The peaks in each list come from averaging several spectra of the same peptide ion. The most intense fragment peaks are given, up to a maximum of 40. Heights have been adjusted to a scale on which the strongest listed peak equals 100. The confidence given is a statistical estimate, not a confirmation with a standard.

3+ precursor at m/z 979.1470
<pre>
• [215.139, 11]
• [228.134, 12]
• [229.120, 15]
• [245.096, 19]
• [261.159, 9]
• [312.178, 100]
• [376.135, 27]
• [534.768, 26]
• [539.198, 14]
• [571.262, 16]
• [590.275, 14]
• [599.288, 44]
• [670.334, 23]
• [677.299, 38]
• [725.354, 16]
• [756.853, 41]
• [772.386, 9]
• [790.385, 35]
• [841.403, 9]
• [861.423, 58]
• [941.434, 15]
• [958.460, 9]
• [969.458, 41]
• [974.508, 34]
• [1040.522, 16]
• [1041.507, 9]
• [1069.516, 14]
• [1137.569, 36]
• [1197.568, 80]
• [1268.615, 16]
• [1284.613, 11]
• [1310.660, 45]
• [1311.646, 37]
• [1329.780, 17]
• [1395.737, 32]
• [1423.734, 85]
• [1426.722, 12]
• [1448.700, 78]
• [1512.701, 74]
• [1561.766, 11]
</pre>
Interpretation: DRPMAVNGQVEILPM[+15.9949]MYLALSYDHR
Assignment confidence: weak
Alternatives: DRPMAVNGQVEILPMM[+15.9949]YLALSYDHR (very weak)
The doubt is over which residue is modified.
Source protein: Dihydrolipoyllysine-residue succinyltransferase component of 2-oxoglutarate dehydrogenase complex (sucB, P0AFG6)
What each peak is (top candidate):
<pre>
• [215.139, 11] = unassigned
• [228.134, 12] = int QV
• [229.120, 15] = int VE
• [245.096, 19] = int PM[+15.9949]
• [261.159, 9] = unassigned
• [312.178, 100] = y2
• [376.135, 27] = int PM[+15.9949]M
• [534.768, 26] = b10^2
• [539.198, 14] = int PM[+15.9949]MY
• [571.262, 16] = b5
• [590.275, 14] = y4
• [599.288, 44] = b11^2
• [670.334, 23] = b6
• [677.299, 38] = y5
• [725.354, 16] = unassigned
• [756.853, 41] = y12^2
• [772.386, 9] = unassigned
• [790.385, 35] = y6
• [841.403, 9] = b8
• [861.423, 58] = y7
• [941.434, 15] = unassigned
• [958.460, 9] = unassigned
• [969.458, 41] = b9
• [974.508, 34] = y8
• [1040.522, 16] = unassigned
• [1041.507, 9] = unassigned
• [1069.516, 14] = unassigned
• [1137.569, 36] = y9
• [1197.568, 80] = b11
• [1268.615, 16] = y10
• [1284.613, 11] = unassigned
• [1310.660, 45] = b12
• [1311.646, 37] = b12 M+1
• [1329.780, 17] = unassigned
• [1395.737, 32] = a13
• [1423.734, 85] = b13
• [1426.722, 12] = unassigned
• [1448.700, 78] = y12-CH4SO
• [1512.701, 74] = y12
• [1561.766, 11] = y13-CH4SO
</pre>

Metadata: Sample source (organism): Escherichia coli. How were the ions fragmented? By HCD.